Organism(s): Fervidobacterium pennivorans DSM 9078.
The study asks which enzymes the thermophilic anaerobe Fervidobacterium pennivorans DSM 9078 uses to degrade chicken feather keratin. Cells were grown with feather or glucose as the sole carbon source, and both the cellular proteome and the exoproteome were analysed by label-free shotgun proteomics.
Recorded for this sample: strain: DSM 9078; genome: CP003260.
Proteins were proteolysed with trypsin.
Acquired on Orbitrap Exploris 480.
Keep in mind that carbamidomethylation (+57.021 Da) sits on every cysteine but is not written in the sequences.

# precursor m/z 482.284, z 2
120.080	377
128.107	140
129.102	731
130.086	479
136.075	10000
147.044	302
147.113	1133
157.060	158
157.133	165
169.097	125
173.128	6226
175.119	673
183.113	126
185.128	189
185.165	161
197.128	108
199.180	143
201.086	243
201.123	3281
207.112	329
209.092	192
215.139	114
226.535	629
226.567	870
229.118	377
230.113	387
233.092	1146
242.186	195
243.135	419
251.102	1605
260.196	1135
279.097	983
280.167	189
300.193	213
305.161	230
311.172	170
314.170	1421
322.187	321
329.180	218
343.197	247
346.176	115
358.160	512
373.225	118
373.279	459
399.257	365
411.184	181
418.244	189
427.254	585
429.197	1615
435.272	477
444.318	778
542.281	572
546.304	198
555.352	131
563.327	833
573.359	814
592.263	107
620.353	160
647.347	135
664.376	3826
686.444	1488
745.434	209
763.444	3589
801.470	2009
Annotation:
120.080,immonium F
173.128,a2+
175.119,y1+
183.113,b2-H2O+
201.123,b2+
300.193,b3+
305.161,y2-NH3+
311.172,int VTQ-H2O
322.187,y2+
329.180,int VTQ
343.197,int TQI
373.225,y6-H2O++
418.244,y3-NH3+
435.272,y3+
546.304,y4-NH3+
563.327,y4+
647.347,y5-NH3+
664.376,y5+
745.434,y6-H2O+
763.444,y6+
Sequences that fit:
- SLVTQIFR, very high
Modifications: none | Chemical formula: C44H74N12O12 | Calculated mass: 962.5549 Da | Backbone bonds with an ion: 6 of 7 | Precursor neutral mass: 962.553 Da | Residues the ladder does not order: S1-L2
Likely interfering peptide: YDLEAIIK, charge 2, m/z 482.77; its peaks: y1+ 147.113, y2+ 260.196, b2+ 279.097, y3+ 373.279, y4+ 444.318, y5+ 573.359, b5+ 592.263, y6+ 686.444, y7+ 801.470